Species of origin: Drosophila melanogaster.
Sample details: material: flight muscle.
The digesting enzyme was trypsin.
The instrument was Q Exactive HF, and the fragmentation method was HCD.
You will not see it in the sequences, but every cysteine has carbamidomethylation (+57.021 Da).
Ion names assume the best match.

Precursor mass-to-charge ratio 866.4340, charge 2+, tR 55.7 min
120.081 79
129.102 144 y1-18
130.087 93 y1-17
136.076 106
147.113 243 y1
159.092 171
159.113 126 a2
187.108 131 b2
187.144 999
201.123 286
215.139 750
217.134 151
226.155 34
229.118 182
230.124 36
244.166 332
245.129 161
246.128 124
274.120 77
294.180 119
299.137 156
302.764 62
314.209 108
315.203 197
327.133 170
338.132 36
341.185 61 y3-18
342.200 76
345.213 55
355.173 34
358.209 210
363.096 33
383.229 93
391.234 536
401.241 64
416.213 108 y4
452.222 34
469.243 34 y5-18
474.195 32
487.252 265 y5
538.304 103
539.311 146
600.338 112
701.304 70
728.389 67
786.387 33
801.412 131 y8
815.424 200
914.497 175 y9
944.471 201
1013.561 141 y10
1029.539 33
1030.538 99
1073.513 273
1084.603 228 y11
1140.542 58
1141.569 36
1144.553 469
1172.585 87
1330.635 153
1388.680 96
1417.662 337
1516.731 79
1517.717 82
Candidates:
1. SVSDCVAVLNTVAGPDK: 98%
Chemical formula: C72H122N20O27S
Intensity explained: 19%
Bonds covered: 8 of 16
Organism: Drosophila melanogaster
Probable co-eluting peptide: TIVSWAEESQIENPK (2+), giving b2 215.139, y2 244.166, b3 314.209, y3 358.209, b4 401.241, y5 600.338, y7 815.424, y8 944.471, y9 1073.513, y10 1144.553, y11 1330.635, y12 1417.662, y13 1516.731